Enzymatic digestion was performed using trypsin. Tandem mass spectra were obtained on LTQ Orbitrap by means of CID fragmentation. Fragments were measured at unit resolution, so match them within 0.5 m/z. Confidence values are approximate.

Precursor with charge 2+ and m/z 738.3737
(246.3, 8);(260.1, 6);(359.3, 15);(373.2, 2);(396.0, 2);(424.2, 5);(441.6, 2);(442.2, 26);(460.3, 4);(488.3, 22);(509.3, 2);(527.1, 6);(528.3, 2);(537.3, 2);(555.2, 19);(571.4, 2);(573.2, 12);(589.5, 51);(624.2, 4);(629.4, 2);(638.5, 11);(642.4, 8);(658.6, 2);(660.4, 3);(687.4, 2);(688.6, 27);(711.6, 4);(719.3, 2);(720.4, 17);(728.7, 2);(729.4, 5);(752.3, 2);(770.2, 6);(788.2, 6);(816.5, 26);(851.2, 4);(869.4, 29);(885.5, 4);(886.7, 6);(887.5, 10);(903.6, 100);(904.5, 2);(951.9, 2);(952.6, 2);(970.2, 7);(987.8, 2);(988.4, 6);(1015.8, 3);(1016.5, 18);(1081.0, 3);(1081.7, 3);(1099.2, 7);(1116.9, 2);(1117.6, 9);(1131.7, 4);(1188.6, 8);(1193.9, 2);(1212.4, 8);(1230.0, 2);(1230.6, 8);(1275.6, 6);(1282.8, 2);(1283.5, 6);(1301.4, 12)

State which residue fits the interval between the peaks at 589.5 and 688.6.
Measured gap 99.1 versus residue mass 99.1: a match to valine (V).

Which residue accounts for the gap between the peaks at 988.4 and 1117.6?
The distance between the peaks is 129.2, which fits the residue mass of glutamate (E), 129.0.

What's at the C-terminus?
R (arginine).

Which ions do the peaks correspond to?
| m/z | ion |
|---|---|
| 903.6 | y_8 |
| 589.5 | y_5 |
| 869.4 | b_9-H2O |
| 688.6 | y_6 |
| 816.5 | y_7 |
| 442.2 | b_5-H2O |
| 488.3 | y_4 |
| 555.2 | b_6-H2O |
| 1016.5 | y_9 |
| 359.3 | y_3 |
| 1301.4 | b_13 |
| 573.2 | b_6 |
| 638.5 | y_12²⁺ |
| 887.5 | b_9 |
| 1117.6 | b_11 |
| 246.3 | y_2 |
| 1230.6 | b_12 |
| 642.4 | b_7-H2O |
| 1188.6 | y_11 |
| 1283.5 | b_13-H2O |
| 988.4 | b_10 |
| 788.2 | b_8 |
| 260.1 | a_3 |
| 1275.6 | y_12 |
| 729.4 | p-H2O²⁺ |
| 1131.7 | y_10 |
| 885.5 | y_8-H2O |
| 460.3 | b_5 |
| 660.4 | b_7 |
| 904.5 | y_8 M+1 |

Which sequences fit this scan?
EASGDISQVTEIAR
Est. probability: 99%
Other contenders: none

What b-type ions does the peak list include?
b5, b6, b7, b8, b9, b10, b11, b12 and b13.

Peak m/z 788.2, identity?
The signal at m/z 788.2 corresponds to b_8, namely the first 8 residues (EASGDISQ), charge 1+.

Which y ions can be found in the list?
y2, y3, y4, y5, y6, y7, y8, y9, y10, y11 and y12.

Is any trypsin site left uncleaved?
Zero.